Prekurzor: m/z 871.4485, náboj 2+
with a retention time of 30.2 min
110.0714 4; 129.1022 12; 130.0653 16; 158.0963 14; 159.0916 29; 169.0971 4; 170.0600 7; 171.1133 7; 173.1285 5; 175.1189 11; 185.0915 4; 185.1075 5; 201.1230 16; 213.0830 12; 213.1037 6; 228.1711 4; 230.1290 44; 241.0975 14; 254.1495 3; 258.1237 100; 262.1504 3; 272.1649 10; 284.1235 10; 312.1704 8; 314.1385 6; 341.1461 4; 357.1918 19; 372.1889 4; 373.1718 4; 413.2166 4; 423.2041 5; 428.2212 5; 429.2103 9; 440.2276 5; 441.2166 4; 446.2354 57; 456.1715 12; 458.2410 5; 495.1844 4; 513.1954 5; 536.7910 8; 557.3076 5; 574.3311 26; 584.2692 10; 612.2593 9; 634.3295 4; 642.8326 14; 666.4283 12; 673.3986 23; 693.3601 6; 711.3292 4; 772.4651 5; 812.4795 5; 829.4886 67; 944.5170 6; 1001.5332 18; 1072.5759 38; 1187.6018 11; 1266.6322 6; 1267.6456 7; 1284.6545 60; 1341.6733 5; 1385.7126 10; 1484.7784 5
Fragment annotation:
y1: 175.1189
y2: 262.1504
y4: 446.2354
y5: 574.3311
y6: 673.3986
y7: 772.4651
y8: 829.4886
y9: 944.5170
y10: 1001.5332
y11: 1072.5759
y11^2: 536.7910
y12: 1187.6018
y13: 1284.6545
y13^2: 642.8326
y14: 1385.7126
y14^2: 693.3601
y15: 1484.7784
b2: 258.1237
b3: 357.1918
b4: 458.2410
y4-H2O: 428.2212
y4-NH3: 429.2103
y5-NH3: 557.3076
b4-H2O: 440.2276
a2: 230.1290
internal AV: 171.1133
internal VT-CO: 173.1285
internal PS: 185.0915
internal VT: 201.1230
internal VK: 228.1711
internal PDA: 284.1235
internal PDAG: 341.1461
internal PDAGD: 456.1715
internal PDAGDG: 513.1954
immonium W: 159.0916
Suggested sequence: WAVTPDAGDGVVKPSSR
P(correct): 99%
Lower-ranked matches: none
Monoisotopic mass: 1740.8795 Da; Precursor mass error: +1.7 ppm; Matched intensity: 76%; Backbone bonds with an ion: 14 of 16; Neutral mass: 1740.882 Da; Residues the ladder does not order: W1-A2, P14-S15

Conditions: Sample details: run type: standard. Ion dissociation was performed by HCD. Origin: chemical peptide synthesis.